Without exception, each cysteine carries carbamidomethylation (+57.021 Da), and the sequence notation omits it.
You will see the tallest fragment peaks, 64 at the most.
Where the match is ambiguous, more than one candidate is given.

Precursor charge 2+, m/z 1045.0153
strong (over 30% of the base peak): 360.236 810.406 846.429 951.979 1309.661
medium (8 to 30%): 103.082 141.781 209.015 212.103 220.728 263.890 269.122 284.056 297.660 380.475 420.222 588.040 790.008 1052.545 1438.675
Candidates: {"ADPNGPVEGTVIESFTDKGR": "probable"}
Elemental formula: C89H141N25O33 | Calculated monoisotopic mass: 2088.0124 Da | Error: +1.8 ppm | Bond coverage: 6 of 19 | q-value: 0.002 | Stretches of unproven order: A1-D2, P3-N4, G5-E8, G9-V11, I12-E13, S14-D17, K18-R20
Identified fragments: 951.98 y18^2 | 1309.66 y12 | 360.24 y3 | 810.41 y7 | 846.43 y16^2 | 1052.55 y9 | 269.12 internal PNG | 212.10 internal PN

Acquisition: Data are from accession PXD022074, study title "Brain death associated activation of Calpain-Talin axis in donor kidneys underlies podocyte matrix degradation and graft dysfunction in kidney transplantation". Source organism: Homo sapiens. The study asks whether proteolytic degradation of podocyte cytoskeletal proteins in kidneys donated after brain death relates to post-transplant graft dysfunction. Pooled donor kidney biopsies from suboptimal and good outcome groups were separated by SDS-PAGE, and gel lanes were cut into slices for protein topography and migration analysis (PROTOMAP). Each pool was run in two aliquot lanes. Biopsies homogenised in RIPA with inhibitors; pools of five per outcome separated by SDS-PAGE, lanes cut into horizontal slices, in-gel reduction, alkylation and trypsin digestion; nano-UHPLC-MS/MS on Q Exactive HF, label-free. Sample details: run type: fraction series; material: kidney cortex biopsy, pooled; fraction: gel slice 10. Protease for the digest: trypsin. Recorded on Q Exactive HF.